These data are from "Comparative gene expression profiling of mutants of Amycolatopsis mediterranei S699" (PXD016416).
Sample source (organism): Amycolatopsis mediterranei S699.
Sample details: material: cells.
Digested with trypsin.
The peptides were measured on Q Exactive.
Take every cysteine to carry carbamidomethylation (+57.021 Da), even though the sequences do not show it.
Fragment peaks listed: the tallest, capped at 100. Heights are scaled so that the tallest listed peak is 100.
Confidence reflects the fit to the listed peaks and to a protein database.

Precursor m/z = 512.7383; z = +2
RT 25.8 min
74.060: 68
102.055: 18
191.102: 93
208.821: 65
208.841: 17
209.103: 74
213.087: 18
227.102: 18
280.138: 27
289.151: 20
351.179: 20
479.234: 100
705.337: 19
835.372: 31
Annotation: y2+ +TA at 191.102 | b2+ +AH at 209.103 | b3+ +A at 280.138 | b4+ +A at 351.179 | b5+ +Q at 479.234 | b7+ +PE at 705.337 | int. PE at 227.102 | immonium T at 74.060 | immonium E at 102.055
Putative IDs: {"AHAAQPEETA": "near certain, 99%"}
Modified residues: none; Calculated monoisotopic mass: 1023.4621 Da; Precursor error: -0.1 ppm; Intensity explained: 74%; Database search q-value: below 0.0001; From protein: Carboxylesterase (RAM_12490, A0A9R0NUQ9); Species: Amycolatopsis mediterranei; Neutral mass: 1023.462 Da